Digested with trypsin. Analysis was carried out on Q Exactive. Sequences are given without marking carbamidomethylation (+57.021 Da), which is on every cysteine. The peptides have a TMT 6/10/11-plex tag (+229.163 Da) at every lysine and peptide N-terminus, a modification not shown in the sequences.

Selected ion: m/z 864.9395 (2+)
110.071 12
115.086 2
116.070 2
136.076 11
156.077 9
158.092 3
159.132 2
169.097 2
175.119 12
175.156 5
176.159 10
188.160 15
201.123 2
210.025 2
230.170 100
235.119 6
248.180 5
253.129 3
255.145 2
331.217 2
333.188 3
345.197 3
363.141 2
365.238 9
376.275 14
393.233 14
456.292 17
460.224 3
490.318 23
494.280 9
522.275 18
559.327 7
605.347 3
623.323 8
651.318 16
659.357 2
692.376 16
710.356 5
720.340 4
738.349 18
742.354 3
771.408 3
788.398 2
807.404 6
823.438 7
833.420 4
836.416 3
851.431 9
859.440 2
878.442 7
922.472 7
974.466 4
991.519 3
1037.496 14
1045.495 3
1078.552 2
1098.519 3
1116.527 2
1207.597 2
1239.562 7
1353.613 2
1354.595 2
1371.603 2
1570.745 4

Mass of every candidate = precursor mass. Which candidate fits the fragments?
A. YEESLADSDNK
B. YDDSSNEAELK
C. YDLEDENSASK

The answer is A, YEESLADSDNK. For the b and y ions, the match counts are 17 for A, 3 for B and 3 for C.

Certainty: 99%
Annotated peaks:
  230.170 cleaved tag
  490.318 y2
  522.275 b2
  738.349 b4
  651.318 b3
  692.376 y4
  393.233 b1
  376.275 y1
  1037.496 b7
  136.076 immonium Y
  365.238 a1
  494.280 a2
  851.431 b5
  623.323 a3
  823.438 a5
  922.472 b6
  1239.562 b9
  878.442 y6
  807.404 y5
  710.356 a4
  833.420 b5-H2O
  720.340 b4-H2O
  605.347 y3
  991.519 y7
  1207.597 y9
  1078.552 y8
  201.123 internal-SL